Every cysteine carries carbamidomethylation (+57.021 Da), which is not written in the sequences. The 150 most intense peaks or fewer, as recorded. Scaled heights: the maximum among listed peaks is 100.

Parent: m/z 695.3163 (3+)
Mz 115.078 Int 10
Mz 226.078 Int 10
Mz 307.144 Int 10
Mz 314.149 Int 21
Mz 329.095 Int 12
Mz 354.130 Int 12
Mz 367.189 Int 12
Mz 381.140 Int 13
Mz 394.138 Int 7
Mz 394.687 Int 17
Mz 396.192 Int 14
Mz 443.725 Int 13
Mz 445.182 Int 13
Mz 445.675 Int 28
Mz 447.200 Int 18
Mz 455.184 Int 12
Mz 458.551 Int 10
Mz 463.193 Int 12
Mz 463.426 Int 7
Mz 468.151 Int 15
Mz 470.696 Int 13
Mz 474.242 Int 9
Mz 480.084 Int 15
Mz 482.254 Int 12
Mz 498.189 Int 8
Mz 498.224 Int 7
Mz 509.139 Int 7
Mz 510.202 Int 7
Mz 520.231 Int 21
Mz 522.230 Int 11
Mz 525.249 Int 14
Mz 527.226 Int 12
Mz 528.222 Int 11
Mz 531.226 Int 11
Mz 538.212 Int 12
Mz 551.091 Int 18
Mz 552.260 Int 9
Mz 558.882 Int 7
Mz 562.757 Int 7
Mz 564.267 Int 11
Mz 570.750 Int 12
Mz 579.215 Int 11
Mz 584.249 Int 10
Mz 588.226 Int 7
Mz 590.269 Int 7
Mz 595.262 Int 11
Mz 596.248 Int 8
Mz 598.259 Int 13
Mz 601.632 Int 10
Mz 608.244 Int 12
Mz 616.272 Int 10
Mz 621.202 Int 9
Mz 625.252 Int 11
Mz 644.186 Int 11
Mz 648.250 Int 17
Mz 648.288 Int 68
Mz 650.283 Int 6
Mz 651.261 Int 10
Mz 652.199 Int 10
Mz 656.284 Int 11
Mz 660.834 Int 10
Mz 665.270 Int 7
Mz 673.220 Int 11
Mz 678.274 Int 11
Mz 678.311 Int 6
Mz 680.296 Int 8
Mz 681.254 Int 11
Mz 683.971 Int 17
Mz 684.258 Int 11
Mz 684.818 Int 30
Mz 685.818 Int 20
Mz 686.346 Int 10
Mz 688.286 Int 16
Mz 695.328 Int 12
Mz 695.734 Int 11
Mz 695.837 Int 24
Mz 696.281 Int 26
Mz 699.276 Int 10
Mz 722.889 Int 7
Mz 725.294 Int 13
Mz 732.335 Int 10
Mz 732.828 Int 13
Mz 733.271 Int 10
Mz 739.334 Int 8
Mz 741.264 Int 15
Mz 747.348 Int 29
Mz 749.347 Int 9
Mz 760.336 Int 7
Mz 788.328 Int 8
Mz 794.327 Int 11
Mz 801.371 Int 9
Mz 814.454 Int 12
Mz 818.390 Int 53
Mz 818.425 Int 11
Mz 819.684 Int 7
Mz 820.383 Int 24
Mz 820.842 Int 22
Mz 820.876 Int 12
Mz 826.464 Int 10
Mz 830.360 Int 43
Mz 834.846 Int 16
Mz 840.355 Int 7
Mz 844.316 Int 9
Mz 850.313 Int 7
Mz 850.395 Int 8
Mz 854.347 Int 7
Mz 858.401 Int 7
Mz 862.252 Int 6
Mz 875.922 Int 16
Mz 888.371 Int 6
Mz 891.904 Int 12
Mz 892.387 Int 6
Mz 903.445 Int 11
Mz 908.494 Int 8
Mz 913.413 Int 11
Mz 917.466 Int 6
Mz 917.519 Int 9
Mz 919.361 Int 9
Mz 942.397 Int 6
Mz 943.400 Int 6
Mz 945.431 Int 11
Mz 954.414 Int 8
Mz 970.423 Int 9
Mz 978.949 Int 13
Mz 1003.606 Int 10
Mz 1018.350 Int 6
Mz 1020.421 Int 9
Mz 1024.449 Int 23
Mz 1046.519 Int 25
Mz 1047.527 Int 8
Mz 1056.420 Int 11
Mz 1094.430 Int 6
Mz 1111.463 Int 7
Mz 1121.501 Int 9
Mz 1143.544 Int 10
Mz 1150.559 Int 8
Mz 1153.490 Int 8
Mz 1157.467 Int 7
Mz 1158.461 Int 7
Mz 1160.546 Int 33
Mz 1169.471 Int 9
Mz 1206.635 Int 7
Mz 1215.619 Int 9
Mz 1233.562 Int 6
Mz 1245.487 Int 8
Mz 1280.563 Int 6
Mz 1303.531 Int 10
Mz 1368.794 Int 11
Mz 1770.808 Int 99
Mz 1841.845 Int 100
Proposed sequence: NQAICEAHNEVAVQGQCR (confidence 0.99)
Molecular formula: C82H134N30O30S2; Calculated monoisotopic mass: 2082.9324 Da; Matched intensity: 29%; Cleavages seen: 11 of 17; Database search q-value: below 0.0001; Order taken from the database: N1-Q2, I4-C5, A7-H8, G15-R18
Fragment annotation:
520.231,y4
648.288,y5
747.348,y6
818.390,y7
917.466,y8
1046.519,y9
1160.546,y10
684.818,y12++
749.347,y13++
1770.808,y15
1841.845,y16
314.149,b3
584.249,b10++
801.371,y7-NH3
1143.544,y10-NH3
1280.563,y11-NH3
820.842,y14-NH3++
226.078,b2-NH3
699.276,b6-NH3
1020.421,b9-H2O
1047.527,y9 isotope

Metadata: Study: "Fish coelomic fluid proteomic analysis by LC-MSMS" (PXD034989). Protease: trypsin. MS instrument: timsTOF Pro.